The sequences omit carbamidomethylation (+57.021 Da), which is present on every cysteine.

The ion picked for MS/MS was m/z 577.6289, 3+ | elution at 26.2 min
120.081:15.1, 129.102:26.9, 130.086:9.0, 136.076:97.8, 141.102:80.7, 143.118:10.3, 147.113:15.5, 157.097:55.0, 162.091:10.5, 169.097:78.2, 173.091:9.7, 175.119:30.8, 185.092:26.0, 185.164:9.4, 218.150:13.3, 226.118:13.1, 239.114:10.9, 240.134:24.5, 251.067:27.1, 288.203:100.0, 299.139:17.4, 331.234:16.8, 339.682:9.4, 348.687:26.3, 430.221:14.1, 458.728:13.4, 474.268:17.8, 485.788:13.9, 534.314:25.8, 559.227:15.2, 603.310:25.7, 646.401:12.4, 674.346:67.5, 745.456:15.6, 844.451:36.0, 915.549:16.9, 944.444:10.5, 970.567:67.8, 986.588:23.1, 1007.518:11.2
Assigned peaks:
* 136.076 = imm. Y
* 175.119 = y1
* 239.114 = b2
* 288.203 = y2
* 474.268 = y4
* 603.310 = y5
* 674.346 = y6
* 844.451 = y8
* 944.444 = b8
* 1007.518 = y9
Peptide candidates:
1. HTKDEIYGIAEADLR (0.99)
Formula: C75H119N21O26
Calculated mass: 1729.8635 Da
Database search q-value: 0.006
Order not fixed by the main ion series: H1-T2, K3-I6, A12-D13

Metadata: Proteins of the sea anemone Heteractis magnifica tentacle and column were profiled by integrating transcriptome and shotgun proteomics to catalogue venom and functional protein families. This deposit holds tissue proteome runs; the tissues were compared descriptively. Digested with trypsin. Instrument used: Q Exactive. Fragmentation used: HCD.